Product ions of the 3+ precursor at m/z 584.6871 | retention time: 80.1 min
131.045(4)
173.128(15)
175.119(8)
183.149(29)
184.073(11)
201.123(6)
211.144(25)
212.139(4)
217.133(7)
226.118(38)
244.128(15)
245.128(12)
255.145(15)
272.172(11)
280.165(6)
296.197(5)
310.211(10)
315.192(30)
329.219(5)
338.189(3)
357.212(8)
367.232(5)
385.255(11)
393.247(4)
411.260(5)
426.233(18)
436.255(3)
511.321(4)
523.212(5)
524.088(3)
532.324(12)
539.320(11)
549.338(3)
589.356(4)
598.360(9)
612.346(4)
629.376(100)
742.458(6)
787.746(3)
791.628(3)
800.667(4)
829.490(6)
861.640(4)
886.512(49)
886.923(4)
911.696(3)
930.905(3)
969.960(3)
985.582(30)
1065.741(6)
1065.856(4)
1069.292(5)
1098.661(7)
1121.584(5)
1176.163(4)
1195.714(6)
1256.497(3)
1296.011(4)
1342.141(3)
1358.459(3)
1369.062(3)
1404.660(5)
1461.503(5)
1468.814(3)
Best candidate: (carb)-SLLSLPLVGSLPFLPR (confidence 99%)
Chemical formula: C83H138N20O21 | Bonds covered: 14 of 15 | Taxon: Homo sapiens | Observed mass: 1751.039 Da | Stretches of unproven order: S4-L5
Interpreted peaks:
b1	131.05
internal LS-28	173.13
y1	175.12
internal LP-28	183.15
internal LS	201.12
internal LP	211.14
internal PF-28	217.13
b2-18	226.12
b2	244.13
internal PF	245.13
y2-17	255.15
y2	272.17
internal PLV	310.21
y5^2	315.19
a3	329.22
b3	357.21
internal PLVG	367.23
y3	385.26
internal LSLP	411.26
b4-18	426.23
y4	532.32
b5-18	539.32
y11-18^2	589.36
y11^2	598.36
y5-17	612.35
y5	629.38
y6	742.46
y7	829.49
y8	886.51
y9	985.58
y10	1098.66
y11	1195.71

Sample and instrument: Material from Homo sapiens was analysed. Recorded for this sample: clinical group: histologically normal; time: fetal; material: testis; extract: basic reversed-phase peptide fractionation; method: basic reversed-phase fractionation, LTQ Orbitrap Elite; fraction: 05. Proteins were digested with trypsin. Note that fragmentation was by HCD.